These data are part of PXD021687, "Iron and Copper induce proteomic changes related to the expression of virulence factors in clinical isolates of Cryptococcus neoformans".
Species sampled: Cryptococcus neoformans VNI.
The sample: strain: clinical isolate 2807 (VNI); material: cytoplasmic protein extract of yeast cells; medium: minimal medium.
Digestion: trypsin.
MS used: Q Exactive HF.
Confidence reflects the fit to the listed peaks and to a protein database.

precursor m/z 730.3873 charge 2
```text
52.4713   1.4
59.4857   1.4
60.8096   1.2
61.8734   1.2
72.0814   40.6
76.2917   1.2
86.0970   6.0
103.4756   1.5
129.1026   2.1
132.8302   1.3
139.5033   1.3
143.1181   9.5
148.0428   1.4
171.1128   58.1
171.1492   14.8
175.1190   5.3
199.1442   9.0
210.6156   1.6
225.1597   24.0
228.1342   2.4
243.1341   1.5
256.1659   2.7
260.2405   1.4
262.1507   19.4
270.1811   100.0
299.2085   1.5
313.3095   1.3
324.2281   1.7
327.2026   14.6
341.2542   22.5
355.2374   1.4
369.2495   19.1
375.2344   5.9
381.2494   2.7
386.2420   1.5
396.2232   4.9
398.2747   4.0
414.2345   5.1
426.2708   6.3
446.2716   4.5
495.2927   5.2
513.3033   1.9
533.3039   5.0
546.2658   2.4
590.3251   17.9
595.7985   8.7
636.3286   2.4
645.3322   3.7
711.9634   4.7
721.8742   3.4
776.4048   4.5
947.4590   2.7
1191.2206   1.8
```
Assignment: VAVVGSGNWGSAISR
Estimated probability: 99%
Monoisotopic mass: 1458.7579 Da | Mass error: +1.5 ppm | Explained intensity: 84% | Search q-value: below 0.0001 | Protein: Glycerol-3-phosphate dehydrogenase [NAD(+)] (CNAG_00121, J9VD92) | Order taken from the database: V1-A2, G7-N8
Assignments: 270.18 is b3, 171.11 is b2, 72.08 is imm V, 341.25 is a4, 262.15 is y2, 369.25 is b4, 590.33 is y6, 171.15 is VV-CO internal, 327.20 is AVVG internal, 143.12 is a2, 199.14 is VV internal, 595.80 is y12++, 426.27 is b5, 86.10 is imm L/I, 375.23 is y3, 175.12 is y1, 495.29 is b6-H2O, 533.30 is y5, 776.40 is y7, 446.27 is y4, 398.27 is a5, 645.33 is y13++, 721.87 is prec-NH3++, 256.17 is VVG internal, 546.27 is y11++, 636.33 is y13-H2O++, 513.30 is b6